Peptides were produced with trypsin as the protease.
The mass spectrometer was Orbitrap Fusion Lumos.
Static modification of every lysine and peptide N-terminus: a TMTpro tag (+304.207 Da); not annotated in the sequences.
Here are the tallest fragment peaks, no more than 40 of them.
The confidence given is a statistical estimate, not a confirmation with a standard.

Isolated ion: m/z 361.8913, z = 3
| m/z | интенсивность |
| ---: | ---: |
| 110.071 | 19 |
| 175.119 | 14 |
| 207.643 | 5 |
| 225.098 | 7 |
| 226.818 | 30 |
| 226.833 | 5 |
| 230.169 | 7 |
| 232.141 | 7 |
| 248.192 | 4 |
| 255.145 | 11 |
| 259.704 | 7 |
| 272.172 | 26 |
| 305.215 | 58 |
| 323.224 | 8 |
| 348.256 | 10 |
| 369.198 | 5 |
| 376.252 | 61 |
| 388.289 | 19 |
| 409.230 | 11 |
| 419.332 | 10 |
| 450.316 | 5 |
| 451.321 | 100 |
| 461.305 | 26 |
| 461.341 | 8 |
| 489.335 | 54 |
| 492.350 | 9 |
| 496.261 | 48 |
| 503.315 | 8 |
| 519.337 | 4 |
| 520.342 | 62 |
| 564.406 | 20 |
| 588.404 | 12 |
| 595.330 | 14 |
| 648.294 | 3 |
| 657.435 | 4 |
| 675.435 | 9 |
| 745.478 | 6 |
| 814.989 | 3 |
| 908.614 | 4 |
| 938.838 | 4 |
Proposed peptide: ALVSHPR 0.99
Chemical formula: C42[13C]7H83N13[15N]2O12 | Intensity explained: 50% | Backbone bonds with an ion: 6 of 6 | Measured neutral mass: 1082.652 Da
Ions assigned: [(110.07, "imm(H)"), (175.12, "y1"), (225.10, "internal SH"), (255.15, "y2-NH3"), (272.17, "y2"), (305.22, "cleaved tag"), (348.26, "a1"), (376.25, "b1"), (409.23, "y3"), (461.34, "a2"), (489.34, "b2"), (496.26, "y4"), (588.40, "b3"), (595.33, "y5"), (675.44, "b4")]